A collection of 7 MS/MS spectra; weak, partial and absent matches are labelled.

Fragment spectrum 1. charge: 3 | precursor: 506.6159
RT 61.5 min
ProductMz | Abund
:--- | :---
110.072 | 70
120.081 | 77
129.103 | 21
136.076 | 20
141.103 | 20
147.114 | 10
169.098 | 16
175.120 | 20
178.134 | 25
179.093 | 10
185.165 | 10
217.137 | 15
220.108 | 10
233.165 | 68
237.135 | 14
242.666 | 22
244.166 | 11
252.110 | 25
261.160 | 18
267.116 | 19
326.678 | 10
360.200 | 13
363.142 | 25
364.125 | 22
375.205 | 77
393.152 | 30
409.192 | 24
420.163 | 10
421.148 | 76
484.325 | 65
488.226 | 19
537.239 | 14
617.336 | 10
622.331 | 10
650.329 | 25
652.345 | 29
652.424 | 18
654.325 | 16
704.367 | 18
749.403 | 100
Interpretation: no confident match

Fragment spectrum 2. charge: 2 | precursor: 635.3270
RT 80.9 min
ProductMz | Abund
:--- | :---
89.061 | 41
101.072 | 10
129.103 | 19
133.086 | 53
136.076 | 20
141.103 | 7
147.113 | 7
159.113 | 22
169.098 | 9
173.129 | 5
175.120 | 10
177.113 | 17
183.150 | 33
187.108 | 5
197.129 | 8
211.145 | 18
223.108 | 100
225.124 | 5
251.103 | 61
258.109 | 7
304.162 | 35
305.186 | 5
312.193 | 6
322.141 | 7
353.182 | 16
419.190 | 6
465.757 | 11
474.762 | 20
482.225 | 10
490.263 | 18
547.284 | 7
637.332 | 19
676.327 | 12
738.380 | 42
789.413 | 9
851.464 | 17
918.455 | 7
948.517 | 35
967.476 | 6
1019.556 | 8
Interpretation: QLQE[-18.0106]LEKDER, probable, 85%
Fragment annotation: a1 = 101.072; y1 = 175.120; b2-NH3 = 225.124; y2 = 304.162; b3-NH3 = 353.182; y3 = 419.190; y4 = 547.284; y5 = 676.327; y6 = 789.413; b7 = 851.464

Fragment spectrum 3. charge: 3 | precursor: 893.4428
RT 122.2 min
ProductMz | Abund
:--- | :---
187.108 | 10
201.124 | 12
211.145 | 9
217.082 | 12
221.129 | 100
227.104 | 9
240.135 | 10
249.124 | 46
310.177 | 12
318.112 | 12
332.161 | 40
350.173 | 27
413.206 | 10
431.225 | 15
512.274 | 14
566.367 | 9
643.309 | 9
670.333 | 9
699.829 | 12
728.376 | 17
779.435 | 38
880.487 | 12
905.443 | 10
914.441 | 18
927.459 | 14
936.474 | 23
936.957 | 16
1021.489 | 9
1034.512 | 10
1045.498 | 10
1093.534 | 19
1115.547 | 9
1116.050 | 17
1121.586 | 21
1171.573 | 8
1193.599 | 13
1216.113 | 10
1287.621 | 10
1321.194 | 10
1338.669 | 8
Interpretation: TFTVTEKPEVIDASELTPAVTTYK + a calcium ion in place of two protons (+37.947 Da) (site open), possible, 40%
Fragment annotation: internal TV = 201.124; internal SE = 217.082; a2 = 221.129; internal PE = 227.104; b2 = 249.124; y2 = 310.177; b3-H2O = 332.161; b3 = 350.173; b4-H2O = 431.225; y4 = 512.274; b12++ = 699.829; y7 = 779.435; y8 = 880.487; y20++ = 1115.547; y20++ isotope = 1116.050

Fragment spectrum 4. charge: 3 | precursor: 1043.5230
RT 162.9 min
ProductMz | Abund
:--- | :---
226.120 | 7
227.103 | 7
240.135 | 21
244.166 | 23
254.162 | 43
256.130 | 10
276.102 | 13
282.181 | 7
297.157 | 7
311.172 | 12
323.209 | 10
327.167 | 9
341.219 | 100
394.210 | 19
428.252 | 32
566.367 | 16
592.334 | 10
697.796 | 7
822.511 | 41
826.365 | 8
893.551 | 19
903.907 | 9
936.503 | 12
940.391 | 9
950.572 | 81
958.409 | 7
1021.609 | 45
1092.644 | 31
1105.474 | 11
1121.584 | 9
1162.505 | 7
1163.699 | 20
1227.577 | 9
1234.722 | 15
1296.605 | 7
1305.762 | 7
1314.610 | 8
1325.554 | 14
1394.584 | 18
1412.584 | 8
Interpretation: RPSYS[+79.9663]SSLFGYSPAAATAAAAAGAPALLSPPK, unlikely, 30%; RPSYSS[+79.9663]SLFGYSPAAATAAAAAGAPALLSPPK, unlikely, 25%; RPS[+79.9663]YSSSLFGYSPAAATAAAAAGAPALLSPPK, unlikely, 25%; RPSYSSS[+79.9663]LFGYSPAAATAAAAAGAPALLSPPK, unlikely, 10%
Fragment annotation (best match): internal GAP = 226.120; internal PAA = 240.135; y2 = 244.166; b2 = 254.162; internal SPA = 256.130; internal PAL = 282.181; internal AGAP = 297.157; internal PAAA = 311.172; y3-H2O = 323.209; internal SPAA = 327.167; y3 = 341.219; y4 = 428.252; b12-H2O++ = 697.796; y8 = 822.511; b15++ = 826.365; y9 = 893.551; b8-H2O = 940.391; y10 = 950.572; b8 = 958.409; y11 = 1021.609; y12 = 1092.644; b9 = 1105.474; b10 = 1162.505; b11-H3PO4 = 1227.577; y14 = 1234.722; y15 = 1305.762; b12-H3PO4 = 1314.610; b11 = 1325.554; b12-H2O = 1394.584; b12 = 1412.584

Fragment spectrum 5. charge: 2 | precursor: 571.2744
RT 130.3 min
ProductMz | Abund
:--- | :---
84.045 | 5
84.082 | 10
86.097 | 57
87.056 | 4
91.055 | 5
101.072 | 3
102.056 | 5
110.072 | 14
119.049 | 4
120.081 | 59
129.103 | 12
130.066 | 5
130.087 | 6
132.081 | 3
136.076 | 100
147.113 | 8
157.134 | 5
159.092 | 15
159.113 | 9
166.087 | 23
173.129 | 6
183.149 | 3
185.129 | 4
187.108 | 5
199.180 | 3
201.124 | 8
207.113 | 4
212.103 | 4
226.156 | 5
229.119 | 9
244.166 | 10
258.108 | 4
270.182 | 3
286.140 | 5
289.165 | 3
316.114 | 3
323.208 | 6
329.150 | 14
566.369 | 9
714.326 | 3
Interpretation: VEAEDLGVYF, possible, 55%
Fragment annotation: imm E-H2O = 84.045; imm L/I = 86.097; imm E = 102.056; imm F = 120.081; imm Y = 136.076; y1 = 166.087; a2 = 201.124; b2 = 229.119; internal LGV = 270.182; internal DLG = 286.140; internal AED = 316.114; y2 = 329.150; b7 = 714.326

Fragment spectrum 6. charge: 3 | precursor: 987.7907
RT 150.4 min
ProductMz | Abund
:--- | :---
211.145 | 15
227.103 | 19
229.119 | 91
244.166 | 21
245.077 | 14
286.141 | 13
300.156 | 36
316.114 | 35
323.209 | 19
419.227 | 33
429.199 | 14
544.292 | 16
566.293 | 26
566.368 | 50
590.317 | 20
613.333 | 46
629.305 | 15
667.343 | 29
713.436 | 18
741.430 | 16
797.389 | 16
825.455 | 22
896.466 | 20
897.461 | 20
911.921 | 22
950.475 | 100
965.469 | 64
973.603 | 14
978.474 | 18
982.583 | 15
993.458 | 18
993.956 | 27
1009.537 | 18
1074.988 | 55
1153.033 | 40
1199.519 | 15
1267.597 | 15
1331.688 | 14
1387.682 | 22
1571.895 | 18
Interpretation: VEAEDLGVYFC[+57.0215]SQ[+0.9840]TTHVPPYTFGGGTK, likely, 75%
Fragment annotation: b2 = 229.119; internal DLG = 286.141; b3 = 300.156; internal AED = 316.114; y5 = 419.227; b4 = 429.199; y6 = 566.293; y7 = 667.343; y18++ = 993.458; y18++ isotope = 993.956; y19++ = 1074.988; y21++ = 1153.033

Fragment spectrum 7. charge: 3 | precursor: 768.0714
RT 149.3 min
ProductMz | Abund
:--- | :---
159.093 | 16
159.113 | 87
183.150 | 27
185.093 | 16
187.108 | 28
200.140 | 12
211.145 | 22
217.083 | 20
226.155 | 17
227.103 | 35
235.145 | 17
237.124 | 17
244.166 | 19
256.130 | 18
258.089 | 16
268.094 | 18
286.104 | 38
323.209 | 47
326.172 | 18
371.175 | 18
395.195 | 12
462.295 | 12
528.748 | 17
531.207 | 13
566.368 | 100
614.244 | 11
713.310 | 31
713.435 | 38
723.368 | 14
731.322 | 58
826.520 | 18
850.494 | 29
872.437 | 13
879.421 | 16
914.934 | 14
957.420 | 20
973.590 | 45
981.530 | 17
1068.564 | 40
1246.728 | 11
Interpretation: PC[+57.0215]IC[+57.0215]TVPEVSSVFIFPPKPK, confident, 99%
Fragment annotation: y2-H2O = 226.155; y2 = 244.166; b2 = 258.089; internal PPK = 323.209; internal VPE = 326.172; b3 = 371.175; b4 = 531.207; y5 = 566.368; b5-H2O = 614.244; b6-H2O = 713.310; y6 = 713.435; b6 = 731.322; y7 = 826.520; b8 = 957.420; y8 = 973.590; y11 = 1246.728

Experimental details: The digesting enzyme was trypsin. Acquisition: HCD on Q Exactive HF.